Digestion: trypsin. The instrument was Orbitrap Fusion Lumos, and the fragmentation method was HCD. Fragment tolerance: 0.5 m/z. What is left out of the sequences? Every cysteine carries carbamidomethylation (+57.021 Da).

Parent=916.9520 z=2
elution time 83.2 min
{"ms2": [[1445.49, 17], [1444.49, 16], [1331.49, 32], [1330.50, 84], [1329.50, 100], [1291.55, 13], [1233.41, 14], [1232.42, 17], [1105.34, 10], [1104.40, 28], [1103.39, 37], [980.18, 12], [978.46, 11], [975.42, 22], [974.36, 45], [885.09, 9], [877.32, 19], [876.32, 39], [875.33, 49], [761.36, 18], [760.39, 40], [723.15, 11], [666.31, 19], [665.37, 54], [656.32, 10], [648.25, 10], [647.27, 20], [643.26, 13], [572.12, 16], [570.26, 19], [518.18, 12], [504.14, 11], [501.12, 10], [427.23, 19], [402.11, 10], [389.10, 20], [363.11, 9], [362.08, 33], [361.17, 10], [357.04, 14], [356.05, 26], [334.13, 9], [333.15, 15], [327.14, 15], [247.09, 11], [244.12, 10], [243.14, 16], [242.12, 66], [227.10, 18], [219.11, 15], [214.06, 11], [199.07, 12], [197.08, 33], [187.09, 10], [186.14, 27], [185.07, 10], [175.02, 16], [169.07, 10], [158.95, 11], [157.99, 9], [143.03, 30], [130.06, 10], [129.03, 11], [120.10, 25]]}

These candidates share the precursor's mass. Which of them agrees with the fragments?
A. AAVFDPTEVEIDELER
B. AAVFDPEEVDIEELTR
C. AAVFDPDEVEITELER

B, which is AAVFDPEEVDIEELTR.

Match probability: 0.99
Annotation: 120.10 Imm-F, 143.03 b2, 157.99 y1-NH3, 175.02 y1, 214.06 a3, 242.12 b3, 361.17 a4, 389.10 y3 or b4, 501.12 y4-NH3, 504.14 b5, 518.18 y4, 647.27 y5, 648.25 y5 isotope, 665.37 y11++, 760.39 y6, 761.36 y6 isotope, 875.33 y7, 974.36 y8, 975.42 y8 isotope, 1103.39 y9, 1104.40 y9 isotope, 1232.42 y10, 1233.41 y10 isotope, 1329.50 y11, 1330.50 y11 isotope, 1444.49 y12 or b13